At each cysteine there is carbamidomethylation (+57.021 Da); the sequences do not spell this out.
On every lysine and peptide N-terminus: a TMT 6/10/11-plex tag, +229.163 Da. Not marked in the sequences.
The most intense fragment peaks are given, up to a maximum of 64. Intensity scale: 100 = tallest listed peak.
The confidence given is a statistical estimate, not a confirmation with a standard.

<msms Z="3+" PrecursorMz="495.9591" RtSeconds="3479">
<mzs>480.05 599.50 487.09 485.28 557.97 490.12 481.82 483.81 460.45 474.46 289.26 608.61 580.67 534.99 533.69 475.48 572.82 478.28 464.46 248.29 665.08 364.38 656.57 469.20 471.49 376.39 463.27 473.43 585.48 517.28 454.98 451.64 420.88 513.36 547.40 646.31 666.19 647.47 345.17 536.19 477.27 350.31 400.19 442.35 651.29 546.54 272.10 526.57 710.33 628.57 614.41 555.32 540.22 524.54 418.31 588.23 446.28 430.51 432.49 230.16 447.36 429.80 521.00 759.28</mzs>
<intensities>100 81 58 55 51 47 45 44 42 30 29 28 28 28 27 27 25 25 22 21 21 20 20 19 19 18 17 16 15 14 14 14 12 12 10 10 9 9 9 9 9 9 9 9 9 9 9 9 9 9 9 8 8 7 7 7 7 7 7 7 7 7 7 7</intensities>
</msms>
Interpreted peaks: {"y2": 289.26, "y3": 418.31, "y4": 517.28, "y5": 646.31, "y6": 759.28, "b4++": 364.38, "b5++": 420.88, "b6++": 485.28, "b7++": 534.99, "b8++": 599.50, "b9++": 656.57, "precursor-H2O+++": 490.12}
Call: RIVELEVENR, 98%
PTMs: only the fixed ones | Calculated monoisotopic mass: 1484.8514 Da | Matched intensity: 26% | Bonds covered: 6 of 9 | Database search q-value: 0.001 | Observed mass: 1484.855 Da | Residues whose order the peaks leave open: R1-E4

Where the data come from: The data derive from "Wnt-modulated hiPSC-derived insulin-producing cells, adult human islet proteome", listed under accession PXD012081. The material is from Homo sapiens. The sample: run type: fraction series; material: hiPSC-derived pancreatic endocrine cells and adult pancreatic islets (mixed in TMT pool); extract: basic pH reversed-phase peptide fraction. Enzyme: trypsin. These are CID spectra acquired on Orbitrap Fusion. Expect fragment mass errors of up to 0.5 m/z.